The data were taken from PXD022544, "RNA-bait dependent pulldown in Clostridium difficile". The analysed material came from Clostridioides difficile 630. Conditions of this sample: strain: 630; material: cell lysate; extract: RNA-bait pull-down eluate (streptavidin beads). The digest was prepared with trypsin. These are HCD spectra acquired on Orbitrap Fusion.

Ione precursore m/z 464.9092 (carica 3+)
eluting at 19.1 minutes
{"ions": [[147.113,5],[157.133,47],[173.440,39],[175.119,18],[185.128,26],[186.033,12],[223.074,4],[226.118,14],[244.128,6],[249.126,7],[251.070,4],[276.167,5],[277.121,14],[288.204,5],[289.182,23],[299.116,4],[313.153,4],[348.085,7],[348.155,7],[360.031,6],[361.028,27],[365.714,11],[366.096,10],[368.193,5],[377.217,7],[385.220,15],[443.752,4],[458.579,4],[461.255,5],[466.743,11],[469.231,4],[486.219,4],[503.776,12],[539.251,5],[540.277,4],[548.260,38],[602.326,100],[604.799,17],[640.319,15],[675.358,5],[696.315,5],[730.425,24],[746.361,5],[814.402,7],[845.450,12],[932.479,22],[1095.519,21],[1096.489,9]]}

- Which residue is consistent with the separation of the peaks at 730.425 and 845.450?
  They sit 115.025 apart, and that matches aspartate (D) (residue mass 115.027).

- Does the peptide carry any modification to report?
  Yes. The peptide carries the following: dioxidation on M4.

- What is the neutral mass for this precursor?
  Taking the proton mass 1.00728 off the m/z and then multiplying by 3 gives 1391.706 Da.

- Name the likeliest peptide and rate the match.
  - IAIM(diox)SDKPQTTR 90%

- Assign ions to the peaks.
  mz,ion
175.119,y1
276.167,y2
377.217,y3
602.326,y5
730.425,y6
365.714,y6^2
845.450,y7
932.479,y8
466.743,y8^2
1095.519,y9
548.260,y9^2
604.799,y10^2
640.319,y11^2
185.128,b2
539.251,y9-H2O^2
157.133,a2
223.074,M(diox)S-CO internal
226.118,PQ internal
244.128,DK internal
249.126,IM(diox)-CO internal
251.070,M(diox)S internal
277.121,IM(diox) internal
348.085,M(diox)SD-H2O internal
366.096,M(diox)SD internal

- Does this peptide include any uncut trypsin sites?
  Zero.

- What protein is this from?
  GTPase Era (era, Q182C3), residues 29 to 40.